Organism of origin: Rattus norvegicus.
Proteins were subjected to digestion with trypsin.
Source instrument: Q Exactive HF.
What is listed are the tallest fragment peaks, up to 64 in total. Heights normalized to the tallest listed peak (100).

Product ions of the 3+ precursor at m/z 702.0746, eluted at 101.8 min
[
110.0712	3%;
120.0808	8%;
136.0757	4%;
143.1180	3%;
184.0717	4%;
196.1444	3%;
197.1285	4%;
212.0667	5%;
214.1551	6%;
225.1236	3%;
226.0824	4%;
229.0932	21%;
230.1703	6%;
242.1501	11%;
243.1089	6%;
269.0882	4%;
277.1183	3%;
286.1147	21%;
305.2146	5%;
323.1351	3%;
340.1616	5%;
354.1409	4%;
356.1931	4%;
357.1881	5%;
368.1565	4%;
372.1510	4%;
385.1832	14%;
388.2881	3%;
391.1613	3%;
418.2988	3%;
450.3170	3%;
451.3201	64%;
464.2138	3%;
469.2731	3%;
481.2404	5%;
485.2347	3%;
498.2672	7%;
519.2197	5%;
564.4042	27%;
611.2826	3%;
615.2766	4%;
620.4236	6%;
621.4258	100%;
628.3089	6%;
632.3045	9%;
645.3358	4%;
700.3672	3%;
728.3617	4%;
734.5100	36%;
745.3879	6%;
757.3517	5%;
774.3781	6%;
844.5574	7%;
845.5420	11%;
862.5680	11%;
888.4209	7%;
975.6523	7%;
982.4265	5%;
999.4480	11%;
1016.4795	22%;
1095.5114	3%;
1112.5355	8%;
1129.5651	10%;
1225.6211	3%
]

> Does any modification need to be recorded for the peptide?
Yes: a TMTpro tag on K16.

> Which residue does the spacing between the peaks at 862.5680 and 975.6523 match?
Spacing 113.0843 -> leucine or isoleucine (L/I), residue mass 113.0841.

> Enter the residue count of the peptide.
16 residues in total.

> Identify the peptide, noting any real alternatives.
NNGVLFENQLLQIGLK(+304.21) (prob. 0.99)

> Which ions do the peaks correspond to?
451.3201 [y1]; 564.4042 [y2]; 621.4258 [y3]; 734.5100 [y4]; 862.5680 [y5]; 975.6523 [y6]; 229.0932 [b2]; 286.1147 [b3]; 385.1832 [b4]; 498.2672 [b5]; 645.3358 [b6]; 774.3781 [b7]; 888.4209 [b8]; 1016.4795 [b9]; 1129.5651 [b10]; 845.5420 [y5-NH3]; 212.0667 [b2-NH3]; 269.0882 [b3-NH3]; 368.1565 [b4-NH3]; 481.2404 [b5-NH3]; 628.3089 [b6-NH3]; 757.3517 [b7-NH3]; 999.4480 [b9-NH3]; 1112.5355 [b10-NH3]; 1225.6211 [b11-NH3]; 357.1881 [a4]; 214.1551 [QL-CO internal]; 242.1501 [QL internal]; 243.1089 [NQ internal]; 277.1183 [FE internal]; 354.1409 [ENQ-H2O internal]; 356.1931 [NQL internal]; 372.1510 [ENQ internal]; 391.1613 [FEN internal]; 485.2347 [ENQL internal]; 519.2197 [FENQ internal]; 120.0808 [imm F]; 305.2146 [tag ion]

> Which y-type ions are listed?
y1, y2, y3, y4, y5 and y6.

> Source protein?
AP-2 complex subunit alpha-2 (Ap2a2, P18484), residues 712 to 727.